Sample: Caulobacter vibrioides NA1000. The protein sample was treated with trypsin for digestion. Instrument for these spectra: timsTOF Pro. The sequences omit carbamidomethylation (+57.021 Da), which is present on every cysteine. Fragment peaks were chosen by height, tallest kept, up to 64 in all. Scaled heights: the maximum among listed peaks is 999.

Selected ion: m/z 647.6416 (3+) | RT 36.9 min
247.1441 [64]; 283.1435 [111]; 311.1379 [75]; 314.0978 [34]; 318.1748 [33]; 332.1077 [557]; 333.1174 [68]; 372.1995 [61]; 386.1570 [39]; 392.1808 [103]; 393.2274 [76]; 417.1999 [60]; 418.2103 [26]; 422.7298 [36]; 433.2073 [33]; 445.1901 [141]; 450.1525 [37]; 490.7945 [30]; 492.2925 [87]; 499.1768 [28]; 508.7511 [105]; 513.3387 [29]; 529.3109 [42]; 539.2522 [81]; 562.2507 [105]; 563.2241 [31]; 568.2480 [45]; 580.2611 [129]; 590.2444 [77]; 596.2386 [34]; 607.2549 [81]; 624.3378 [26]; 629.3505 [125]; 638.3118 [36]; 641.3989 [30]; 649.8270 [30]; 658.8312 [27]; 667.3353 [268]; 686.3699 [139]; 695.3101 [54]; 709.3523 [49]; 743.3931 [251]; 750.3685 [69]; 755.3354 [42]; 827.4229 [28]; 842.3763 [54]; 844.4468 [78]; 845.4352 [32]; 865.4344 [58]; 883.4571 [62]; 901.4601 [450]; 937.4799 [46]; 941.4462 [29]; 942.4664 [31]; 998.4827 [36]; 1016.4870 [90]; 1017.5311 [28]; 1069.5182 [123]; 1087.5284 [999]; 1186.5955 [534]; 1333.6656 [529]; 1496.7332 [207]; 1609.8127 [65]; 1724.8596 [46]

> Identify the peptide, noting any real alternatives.
SEDLYFVADGTGGHVFAR
Assignment confidence: very high

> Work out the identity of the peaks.
| m/z | ion |
|---|---|
| 247.1441 | int(FV) |
| 283.1435 | int(YF-CO) |
| 311.1379 | int(YF) |
| 314.0978 | b3-H2O |
| 332.1077 | b3 |
| 372.1995 | y7^2+ |
| 392.1808 | int(DLY) |
| 393.2274 | y3 |
| 417.1999 | a4 |
| 422.7298 | y8^2+ |
| 433.2073 | int(FVAD) |
| 445.1901 | b4 |
| 492.2925 | y4 |
| 508.7511 | y10^2+ |
| 539.2522 | int(DLYF) |
| 590.2444 | b5-H2O |
| 629.3505 | y5 |
| 658.8312 | y13-NH3^2+ |
| 667.3353 | y13^2+ |
| 686.3699 | y6 |
| 743.3931 | y7 |
| 755.3354 | b6 |
| 827.4229 | y8-NH3 |
| 844.4468 | y8 |
| 883.4571 | y9-H2O |
| 901.4601 | y9 |
| 998.4827 | y10-H2O |
| 1016.4870 | y10 |
| 1069.5182 | y11-H2O |
| 1087.5284 | y11 |
| 1186.5955 | y12 |
| 1333.6656 | y13 |
| 1496.7332 | y14 |
| 1609.8127 | y15 |
| 1724.8596 | y16 |

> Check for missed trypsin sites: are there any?
No site was missed.

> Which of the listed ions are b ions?
b3, b4 and b6.

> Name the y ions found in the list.
y3, y4, y5, y6, y7, y8, y9, y10, y11, y12, y13, y14, y15 and y16.

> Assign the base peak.
The annotation at m/z 1087.5284 is y11, which stands for the last 11 residues (ADGTGGHVFAR), charge 1+.